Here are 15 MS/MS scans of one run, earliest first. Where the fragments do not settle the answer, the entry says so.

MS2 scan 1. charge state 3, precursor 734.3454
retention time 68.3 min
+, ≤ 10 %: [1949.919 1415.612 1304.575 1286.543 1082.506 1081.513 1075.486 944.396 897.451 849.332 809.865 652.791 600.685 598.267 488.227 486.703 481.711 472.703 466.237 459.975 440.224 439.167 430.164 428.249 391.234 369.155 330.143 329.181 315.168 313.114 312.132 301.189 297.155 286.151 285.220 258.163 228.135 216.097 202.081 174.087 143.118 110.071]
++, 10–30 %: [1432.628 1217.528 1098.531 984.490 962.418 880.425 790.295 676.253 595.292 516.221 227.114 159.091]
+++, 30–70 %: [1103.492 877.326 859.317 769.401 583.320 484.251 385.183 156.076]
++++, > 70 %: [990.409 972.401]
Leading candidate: no reliable match

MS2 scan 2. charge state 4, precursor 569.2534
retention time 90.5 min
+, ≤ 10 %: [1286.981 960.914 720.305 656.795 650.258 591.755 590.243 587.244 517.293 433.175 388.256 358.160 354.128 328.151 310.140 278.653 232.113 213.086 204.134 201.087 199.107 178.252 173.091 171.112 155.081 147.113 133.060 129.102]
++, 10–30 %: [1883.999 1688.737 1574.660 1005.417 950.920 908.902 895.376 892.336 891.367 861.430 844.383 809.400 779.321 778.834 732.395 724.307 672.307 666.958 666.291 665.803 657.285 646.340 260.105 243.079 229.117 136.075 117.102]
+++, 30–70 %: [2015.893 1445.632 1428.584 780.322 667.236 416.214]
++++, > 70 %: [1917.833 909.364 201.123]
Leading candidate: EEGLEPWTSC[+57.0215]EFDFTIEGK
Confidence: possible
Next best: none found
Assignments: 147.113 y1; 204.134 y2; 809.400 y7; 2015.893 y17; 129.102 y1-H2O

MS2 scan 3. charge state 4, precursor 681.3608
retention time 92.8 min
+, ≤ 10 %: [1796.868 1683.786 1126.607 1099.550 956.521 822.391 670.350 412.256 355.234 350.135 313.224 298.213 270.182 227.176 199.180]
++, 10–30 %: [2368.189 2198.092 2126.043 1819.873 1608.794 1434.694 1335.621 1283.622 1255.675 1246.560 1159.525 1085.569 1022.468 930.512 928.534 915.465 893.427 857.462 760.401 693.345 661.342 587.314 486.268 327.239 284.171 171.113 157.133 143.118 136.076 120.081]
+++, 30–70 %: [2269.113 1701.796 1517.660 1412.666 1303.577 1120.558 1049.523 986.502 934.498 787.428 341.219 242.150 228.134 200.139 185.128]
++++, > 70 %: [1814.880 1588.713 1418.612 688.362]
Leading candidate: unidentified

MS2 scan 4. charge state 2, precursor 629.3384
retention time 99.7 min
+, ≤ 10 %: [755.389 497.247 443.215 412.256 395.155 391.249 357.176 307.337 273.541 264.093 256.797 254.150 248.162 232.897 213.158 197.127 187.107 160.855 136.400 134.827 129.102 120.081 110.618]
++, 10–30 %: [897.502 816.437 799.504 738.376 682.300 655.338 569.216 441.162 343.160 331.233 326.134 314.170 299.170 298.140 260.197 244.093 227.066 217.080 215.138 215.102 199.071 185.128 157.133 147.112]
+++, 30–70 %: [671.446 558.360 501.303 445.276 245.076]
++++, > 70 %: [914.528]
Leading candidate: EDVDQLINALK
Confidence: confident
Next best: none found
Theoretical neutral mass: 1256.6612 Da
Precursor mass error: +0.8 ppm
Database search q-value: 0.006
Stretches of unproven order: E1-D2
Assignments: 147.112 y1; 260.197 y2; 331.233 y3; 445.276 y4; 558.360 y5; 671.446 y6; 799.504 y7; 914.528 y8; 245.076 b2; 129.102 y1-H2O; 897.502 y8-NH3; 227.066 b2-H2O; 326.134 b3-H2O; 441.162 b4-H2O; 569.216 b5-H2O; 682.300 b6-H2O; 217.080 a2; 157.133 int(AL-CO); 185.128 int(AL); 187.107 int(DV-CO); 215.102 int(DV); 244.093 int(DQ); 299.170 int(INA); 343.160 int(VDQ); 357.176 int(DQL); 412.256 int(LINA)

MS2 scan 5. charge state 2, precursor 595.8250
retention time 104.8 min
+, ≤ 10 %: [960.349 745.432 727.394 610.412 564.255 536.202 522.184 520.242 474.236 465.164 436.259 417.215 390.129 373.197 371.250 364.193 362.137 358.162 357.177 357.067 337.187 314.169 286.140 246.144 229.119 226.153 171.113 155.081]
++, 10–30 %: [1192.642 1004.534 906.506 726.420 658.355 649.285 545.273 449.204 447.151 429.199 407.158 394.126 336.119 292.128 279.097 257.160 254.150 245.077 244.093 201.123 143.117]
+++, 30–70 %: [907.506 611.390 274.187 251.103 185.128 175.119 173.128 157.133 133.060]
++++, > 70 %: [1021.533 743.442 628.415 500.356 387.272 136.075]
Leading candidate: unassigned
A peptide near this m/z would explain some peaks: ALEDYGIDYDQIIVR/3 at m/z 594.97, with 175.119 y1; 185.128 b2; 274.187 y2; 314.169 b3; 387.272 y3; 429.199 b4; 500.356 y4; 628.415 y5; 649.285 b6; 743.442 y6; 906.506 y7; 1021.533 y8

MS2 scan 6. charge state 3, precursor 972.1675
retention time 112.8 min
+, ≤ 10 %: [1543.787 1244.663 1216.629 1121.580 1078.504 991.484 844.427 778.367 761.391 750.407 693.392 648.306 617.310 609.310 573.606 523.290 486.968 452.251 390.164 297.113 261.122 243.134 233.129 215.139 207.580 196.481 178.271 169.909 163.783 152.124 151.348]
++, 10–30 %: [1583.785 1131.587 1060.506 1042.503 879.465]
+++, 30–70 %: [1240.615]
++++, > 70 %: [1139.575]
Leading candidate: no reliable match

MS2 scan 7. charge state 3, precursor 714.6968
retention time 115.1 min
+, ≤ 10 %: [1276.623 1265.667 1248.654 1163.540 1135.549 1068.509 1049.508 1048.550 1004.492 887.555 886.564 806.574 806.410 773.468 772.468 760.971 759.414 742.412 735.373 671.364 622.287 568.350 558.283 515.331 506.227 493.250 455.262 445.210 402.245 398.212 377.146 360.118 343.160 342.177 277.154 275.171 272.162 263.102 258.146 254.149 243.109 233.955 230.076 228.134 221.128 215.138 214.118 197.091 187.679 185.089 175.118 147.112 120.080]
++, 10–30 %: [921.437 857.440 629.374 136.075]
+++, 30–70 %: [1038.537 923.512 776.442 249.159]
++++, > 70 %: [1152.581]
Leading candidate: unidentified
A peptide near this m/z would explain some peaks: YLNDFFNLNIR/2 at m/z 714.87, with 175.118 y1; 277.154 b2; 402.245 y3; 506.227 b4; 515.331 y4; 629.374 y5; 776.442 y6; 923.512 y7; 1038.537 y8; 1152.581 y9; 1265.667 y10

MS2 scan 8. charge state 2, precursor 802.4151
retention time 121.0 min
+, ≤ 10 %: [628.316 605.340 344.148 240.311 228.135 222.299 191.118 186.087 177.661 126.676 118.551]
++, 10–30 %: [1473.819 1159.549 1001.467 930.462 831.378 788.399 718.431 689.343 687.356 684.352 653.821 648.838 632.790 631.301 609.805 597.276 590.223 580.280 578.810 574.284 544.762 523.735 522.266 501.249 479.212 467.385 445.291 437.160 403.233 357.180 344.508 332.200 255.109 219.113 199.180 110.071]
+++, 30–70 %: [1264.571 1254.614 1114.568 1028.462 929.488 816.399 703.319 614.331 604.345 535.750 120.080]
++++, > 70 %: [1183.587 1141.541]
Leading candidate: unknown

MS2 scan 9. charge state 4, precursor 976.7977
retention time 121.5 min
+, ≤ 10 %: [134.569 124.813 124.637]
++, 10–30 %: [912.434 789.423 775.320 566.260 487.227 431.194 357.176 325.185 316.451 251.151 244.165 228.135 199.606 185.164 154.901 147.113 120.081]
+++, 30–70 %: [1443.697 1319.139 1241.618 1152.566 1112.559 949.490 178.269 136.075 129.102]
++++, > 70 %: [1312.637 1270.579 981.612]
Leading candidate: no peptide assigned

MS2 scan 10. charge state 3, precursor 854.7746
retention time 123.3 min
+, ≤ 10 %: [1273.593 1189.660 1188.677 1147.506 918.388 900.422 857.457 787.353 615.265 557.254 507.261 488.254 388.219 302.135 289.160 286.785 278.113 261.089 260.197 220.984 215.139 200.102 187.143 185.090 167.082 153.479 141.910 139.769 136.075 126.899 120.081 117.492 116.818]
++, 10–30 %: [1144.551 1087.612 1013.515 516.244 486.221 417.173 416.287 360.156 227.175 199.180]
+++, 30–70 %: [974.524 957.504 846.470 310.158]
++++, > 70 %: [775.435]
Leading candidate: not identified

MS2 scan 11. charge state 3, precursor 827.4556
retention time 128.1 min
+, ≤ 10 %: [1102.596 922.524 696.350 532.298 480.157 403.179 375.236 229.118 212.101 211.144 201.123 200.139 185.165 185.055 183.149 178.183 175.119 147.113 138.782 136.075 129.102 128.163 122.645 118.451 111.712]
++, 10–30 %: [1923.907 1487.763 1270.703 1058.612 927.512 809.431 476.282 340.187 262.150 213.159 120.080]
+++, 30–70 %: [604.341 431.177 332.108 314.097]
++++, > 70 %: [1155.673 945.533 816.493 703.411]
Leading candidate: unknown
A peptide near this m/z would explain some peaks: DSEVLNSTFGC[+57.0215]DPLEIVQTISR/3 at m/z 827.41, with 175.119 y1; 262.150 y2; 332.108 b3; 375.236 y3; 431.177 b4; 476.282 y4; 604.341 y5; 703.411 y6; 816.493 y7; 945.533 y8; 1155.673 y10; 1270.703 y11

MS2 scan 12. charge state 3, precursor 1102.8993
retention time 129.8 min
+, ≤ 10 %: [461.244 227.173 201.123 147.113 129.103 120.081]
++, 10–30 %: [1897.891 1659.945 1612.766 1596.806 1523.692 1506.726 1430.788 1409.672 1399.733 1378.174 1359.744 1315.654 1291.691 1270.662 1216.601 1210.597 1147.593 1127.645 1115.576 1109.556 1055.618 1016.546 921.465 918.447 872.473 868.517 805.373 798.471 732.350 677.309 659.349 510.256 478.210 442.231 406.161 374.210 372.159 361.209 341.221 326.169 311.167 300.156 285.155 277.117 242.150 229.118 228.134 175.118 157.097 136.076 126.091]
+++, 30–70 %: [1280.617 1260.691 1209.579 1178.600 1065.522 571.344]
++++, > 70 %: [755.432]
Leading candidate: no reliable match

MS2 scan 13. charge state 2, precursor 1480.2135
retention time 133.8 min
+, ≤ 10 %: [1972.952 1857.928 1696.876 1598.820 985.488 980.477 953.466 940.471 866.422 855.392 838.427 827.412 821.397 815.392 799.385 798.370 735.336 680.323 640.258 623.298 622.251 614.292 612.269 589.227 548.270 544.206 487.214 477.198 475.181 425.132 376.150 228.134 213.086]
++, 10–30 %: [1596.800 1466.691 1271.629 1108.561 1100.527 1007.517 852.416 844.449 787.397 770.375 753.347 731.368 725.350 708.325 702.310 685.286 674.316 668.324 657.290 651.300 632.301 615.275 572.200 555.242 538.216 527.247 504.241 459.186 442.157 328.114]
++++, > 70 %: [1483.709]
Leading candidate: no reliable match

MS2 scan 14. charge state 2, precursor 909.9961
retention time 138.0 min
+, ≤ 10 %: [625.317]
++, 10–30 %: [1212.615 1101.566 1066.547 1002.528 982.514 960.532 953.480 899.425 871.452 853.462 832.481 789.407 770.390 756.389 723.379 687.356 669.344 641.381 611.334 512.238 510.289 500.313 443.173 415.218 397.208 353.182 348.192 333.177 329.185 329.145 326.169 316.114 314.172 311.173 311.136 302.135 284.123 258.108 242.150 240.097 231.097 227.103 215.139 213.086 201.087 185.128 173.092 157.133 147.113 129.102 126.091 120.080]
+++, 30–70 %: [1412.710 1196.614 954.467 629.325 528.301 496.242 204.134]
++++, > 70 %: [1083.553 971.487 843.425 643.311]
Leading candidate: unknown

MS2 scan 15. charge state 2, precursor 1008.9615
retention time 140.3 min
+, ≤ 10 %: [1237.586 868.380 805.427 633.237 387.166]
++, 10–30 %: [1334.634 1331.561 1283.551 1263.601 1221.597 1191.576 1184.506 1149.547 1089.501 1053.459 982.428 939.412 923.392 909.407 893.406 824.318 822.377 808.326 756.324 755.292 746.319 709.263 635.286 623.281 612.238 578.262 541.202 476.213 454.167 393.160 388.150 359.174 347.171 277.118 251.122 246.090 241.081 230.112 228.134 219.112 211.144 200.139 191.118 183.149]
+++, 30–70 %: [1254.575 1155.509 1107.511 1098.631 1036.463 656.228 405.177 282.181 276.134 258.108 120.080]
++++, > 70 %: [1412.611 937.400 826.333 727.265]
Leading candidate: unidentified

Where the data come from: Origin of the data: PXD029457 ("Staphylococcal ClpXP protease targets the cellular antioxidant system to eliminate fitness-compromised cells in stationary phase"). In terms of species, the sample is from Staphylococcus aureus. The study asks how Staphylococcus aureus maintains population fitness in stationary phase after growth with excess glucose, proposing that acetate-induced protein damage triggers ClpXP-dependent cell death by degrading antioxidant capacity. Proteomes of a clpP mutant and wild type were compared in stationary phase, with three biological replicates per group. Proteolysis: trypsin. MS used: Orbitrap Fusion Lumos.